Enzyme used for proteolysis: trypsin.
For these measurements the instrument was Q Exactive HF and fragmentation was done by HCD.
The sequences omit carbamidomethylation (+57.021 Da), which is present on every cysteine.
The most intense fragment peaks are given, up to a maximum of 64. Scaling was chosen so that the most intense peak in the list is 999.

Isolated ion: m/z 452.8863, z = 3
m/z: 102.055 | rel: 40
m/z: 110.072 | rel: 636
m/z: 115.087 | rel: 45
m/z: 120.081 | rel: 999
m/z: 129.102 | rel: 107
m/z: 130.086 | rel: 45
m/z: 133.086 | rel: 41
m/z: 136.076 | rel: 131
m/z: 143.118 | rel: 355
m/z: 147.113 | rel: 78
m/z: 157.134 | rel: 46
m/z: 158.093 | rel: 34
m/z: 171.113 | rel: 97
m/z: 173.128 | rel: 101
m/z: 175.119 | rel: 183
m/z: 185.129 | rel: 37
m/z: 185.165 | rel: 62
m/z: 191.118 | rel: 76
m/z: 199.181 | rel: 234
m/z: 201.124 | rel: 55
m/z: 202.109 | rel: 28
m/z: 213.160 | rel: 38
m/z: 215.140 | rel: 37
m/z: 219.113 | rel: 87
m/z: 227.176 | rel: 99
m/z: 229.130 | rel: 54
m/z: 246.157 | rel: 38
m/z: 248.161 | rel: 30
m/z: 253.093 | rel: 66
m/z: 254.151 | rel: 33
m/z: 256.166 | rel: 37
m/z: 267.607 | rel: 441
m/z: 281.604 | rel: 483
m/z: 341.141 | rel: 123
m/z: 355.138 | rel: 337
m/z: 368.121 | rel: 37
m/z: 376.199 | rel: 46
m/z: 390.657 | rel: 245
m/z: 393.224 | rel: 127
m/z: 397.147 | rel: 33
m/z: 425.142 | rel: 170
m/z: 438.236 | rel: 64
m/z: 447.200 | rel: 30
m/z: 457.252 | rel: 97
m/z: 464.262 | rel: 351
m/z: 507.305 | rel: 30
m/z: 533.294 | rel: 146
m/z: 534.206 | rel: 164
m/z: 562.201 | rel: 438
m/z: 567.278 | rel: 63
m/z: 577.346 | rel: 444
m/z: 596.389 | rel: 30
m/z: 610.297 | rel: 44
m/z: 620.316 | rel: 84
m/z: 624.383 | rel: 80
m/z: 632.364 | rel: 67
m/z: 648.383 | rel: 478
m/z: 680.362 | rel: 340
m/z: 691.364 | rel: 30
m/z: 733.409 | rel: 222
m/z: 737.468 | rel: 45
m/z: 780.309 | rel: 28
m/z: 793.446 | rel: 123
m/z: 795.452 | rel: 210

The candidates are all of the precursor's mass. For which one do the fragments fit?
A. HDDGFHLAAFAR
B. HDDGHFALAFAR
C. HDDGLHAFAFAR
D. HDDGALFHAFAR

The answer is HDDGHFALAFAR, option B.

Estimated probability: 0.99
Fragment assignments: Imm-H (110.072); Imm-F (120.081); int. AL-CO (157.134); y1-NH3 (158.093); y1 (175.119); int. AL (185.129); int. FA-CO (191.118); int. FA (219.113); y2-NH3 (229.130); y2 (246.157); b2 (253.093); int. ALA (256.166); b5^2 (281.604); b6^2 (355.138); b3 (368.121); y3-NH3 (376.199); b7^2 (390.657); y3 (393.224); a4 (397.147); b4 (425.142); b8^2 (447.200); y4 (464.262); a5 (534.206); b5 (562.201); y5 (577.346); y11^2 (610.297); y6 (648.383); b7 (780.309); y7 (795.452)
Probable co-eluting peptide: ILLEAGYK, charge 2, m/z 453.77; its peaks: y1 (147.113); b2 (227.176); y4 (438.236); y5 (567.278); y6 (680.362); y7 (793.446)